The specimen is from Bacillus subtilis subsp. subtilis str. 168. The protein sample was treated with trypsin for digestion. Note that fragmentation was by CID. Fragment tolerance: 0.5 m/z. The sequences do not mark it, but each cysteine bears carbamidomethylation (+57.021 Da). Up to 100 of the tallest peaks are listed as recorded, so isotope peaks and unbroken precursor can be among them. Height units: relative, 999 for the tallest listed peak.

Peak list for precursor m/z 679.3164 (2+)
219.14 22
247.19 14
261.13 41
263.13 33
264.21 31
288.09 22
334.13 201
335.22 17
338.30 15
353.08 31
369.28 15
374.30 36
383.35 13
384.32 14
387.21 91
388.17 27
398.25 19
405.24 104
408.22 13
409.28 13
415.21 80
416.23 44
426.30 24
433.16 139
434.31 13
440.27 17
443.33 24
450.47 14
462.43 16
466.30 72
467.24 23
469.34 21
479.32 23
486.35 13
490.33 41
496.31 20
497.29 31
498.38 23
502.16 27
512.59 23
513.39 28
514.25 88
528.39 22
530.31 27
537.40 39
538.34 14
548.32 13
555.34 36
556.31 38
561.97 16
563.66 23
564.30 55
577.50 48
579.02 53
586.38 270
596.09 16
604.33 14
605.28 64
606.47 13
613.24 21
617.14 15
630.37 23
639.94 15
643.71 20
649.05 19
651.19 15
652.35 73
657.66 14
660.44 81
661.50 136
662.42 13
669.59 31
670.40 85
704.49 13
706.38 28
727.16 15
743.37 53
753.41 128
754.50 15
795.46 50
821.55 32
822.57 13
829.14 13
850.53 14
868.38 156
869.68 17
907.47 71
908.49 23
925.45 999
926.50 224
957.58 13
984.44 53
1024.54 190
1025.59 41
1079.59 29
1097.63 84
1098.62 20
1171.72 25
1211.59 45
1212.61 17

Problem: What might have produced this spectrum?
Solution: ADFVGDTDYINK (very strong)

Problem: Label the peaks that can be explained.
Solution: 261.13 [y2+], 334.13 [b3+], 374.30 [y3+], 405.24 [a4+], 415.21 [b4-H2O+], 433.16 [b4+], 434.31 [b4+ M+1], 490.33 [b5+], 537.40 [y4+], 538.34 [y4+ M+1], 586.38 [y10++], 605.28 [b6+], 606.47 [b6+ M+1], 652.35 [y5+], 670.40 [precursor-H2O++], 706.38 [b7+], 753.41 [y6+], 754.50 [y6+ M+1], 868.38 [y7+], 907.47 [y8-H2O+], 925.45 [y8+], 926.50 [y8+ M+1], 984.44 [b9+], 1024.54 [y9+], 1025.59 [y9+ M+1], 1079.59 [b10-H2O+], 1097.63 [b10+], 1098.62 [b10+ M+1], 1171.72 [y10+], 1211.59 [b11+], 1212.61 [b11+ M+1]

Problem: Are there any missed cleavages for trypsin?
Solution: Zero.

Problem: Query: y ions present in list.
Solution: y2, y3, y4, y5, y6, y7, y8, y9 and y10.

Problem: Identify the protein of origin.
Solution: Large ribosomal subunit protein uL1 (rplA, Q06797), residues 92 to 103.

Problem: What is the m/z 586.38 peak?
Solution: The peak at m/z 586.38 comes from y10++, that is, the last 10 residues (FVGDTDYINK), charge 2+.